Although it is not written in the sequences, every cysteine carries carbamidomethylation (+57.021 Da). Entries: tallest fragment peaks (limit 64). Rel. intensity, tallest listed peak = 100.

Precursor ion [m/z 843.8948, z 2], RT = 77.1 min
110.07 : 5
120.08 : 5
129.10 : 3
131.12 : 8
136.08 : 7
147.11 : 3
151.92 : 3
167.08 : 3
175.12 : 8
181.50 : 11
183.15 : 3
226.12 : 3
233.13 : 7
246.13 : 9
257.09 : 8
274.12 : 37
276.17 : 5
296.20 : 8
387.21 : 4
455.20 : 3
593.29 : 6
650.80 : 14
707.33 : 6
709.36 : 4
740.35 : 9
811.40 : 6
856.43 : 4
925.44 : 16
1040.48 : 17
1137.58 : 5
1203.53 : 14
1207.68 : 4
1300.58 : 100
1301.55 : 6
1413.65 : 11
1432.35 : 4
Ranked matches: {"LCLPYDNAFSTETR": "99%"}
Monoisotopic mass: 1685.7719 Da
Cleavages seen: 10 of 13
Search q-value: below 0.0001
From protein: Protein kinase (TGME49_231070, S8F667)
Ions assigned:
110.07 : 5 ?
120.08 : 5 F immonium
129.10 : 3 ?
131.12 : 8 ?
136.08 : 7 Y immonium
147.11 : 3 ?
151.92 : 3 ?
167.08 : 3 ?
175.12 : 8 y_1
181.50 : 11 ?
183.15 : 3 ?
226.12 : 3 ?
233.13 : 7 ?
246.13 : 9 a_2
257.09 : 8 ?
274.12 : 37 b_2
276.17 : 5 y_2
296.20 : 8 ?
387.21 : 4 b_3
455.20 : 3 ?
593.29 : 6 y_5
650.80 : 14 y_11^2
707.33 : 6 y_12^2
709.36 : 4 ?
740.35 : 9 y_6
811.40 : 6 y_7
856.43 : 4 ?
925.44 : 16 y_8
1040.48 : 17 y_9
1137.58 : 5 ?
1203.53 : 14 y_10
1207.68 : 4 ?
1300.58 : 100 y_11
1301.55 : 6 ?
1413.65 : 11 y_12
1432.35 : 4 ?

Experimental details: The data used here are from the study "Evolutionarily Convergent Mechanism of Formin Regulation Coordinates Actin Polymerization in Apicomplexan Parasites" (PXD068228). Derived from Toxoplasma gondii ME49. Sample conditions: strain: ME49; extract: in-gel tryptic digest. Proteins were digested with trypsin. The peptides were measured on Orbitrap Eclipse.